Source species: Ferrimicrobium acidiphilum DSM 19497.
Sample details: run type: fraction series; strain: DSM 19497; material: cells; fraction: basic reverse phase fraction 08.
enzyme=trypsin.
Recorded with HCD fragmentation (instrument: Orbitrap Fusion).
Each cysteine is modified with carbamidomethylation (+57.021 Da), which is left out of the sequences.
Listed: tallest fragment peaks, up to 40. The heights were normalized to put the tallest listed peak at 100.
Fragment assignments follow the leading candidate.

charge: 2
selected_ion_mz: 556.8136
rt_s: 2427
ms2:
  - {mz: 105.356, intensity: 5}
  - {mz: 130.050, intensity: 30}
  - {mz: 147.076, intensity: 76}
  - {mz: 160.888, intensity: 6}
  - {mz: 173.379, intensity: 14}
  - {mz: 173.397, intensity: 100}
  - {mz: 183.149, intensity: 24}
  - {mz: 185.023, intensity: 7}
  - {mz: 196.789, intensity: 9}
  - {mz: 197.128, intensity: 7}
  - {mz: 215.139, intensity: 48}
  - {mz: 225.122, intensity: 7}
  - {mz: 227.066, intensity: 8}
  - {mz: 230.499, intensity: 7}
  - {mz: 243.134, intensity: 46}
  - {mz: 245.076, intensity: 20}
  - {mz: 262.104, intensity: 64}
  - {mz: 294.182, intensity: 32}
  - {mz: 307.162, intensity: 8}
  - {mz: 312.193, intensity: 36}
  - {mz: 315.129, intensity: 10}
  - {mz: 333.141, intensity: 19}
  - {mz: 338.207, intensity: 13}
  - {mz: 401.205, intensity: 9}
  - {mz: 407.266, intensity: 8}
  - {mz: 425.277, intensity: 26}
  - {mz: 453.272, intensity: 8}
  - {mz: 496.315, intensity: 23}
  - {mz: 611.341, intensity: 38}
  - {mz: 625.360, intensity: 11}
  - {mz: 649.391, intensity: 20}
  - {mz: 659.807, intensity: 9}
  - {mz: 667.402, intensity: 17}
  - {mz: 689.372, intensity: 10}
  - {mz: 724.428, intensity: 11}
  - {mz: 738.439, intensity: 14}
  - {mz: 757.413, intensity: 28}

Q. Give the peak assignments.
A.
y(1)	147.076
y(2)	262.104
a(2)	215.139
b(2)	243.134
internal PITLAD	611.341
internal PIT	312.193
internal PIT-H2O	294.182
y(1)-NH3	130.050
y(7)	757.413
a(4)	425.277
internal PITLA	496.315
b(6)-H2O	649.391
y(2)-NH3	245.076
y(3)	333.141
b(6)	667.402
b(3)-H2O	338.207
y(3)-H2O	315.129
internal TLAD	401.205
b(4)	453.272
b(2)-H2O	225.122

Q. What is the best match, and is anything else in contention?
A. EILPITLADQ (very high, 99%)

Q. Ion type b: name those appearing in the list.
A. b2, b4 and b6.

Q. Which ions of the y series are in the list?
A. y1, y2, y3 and y7.

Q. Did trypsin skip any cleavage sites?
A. No.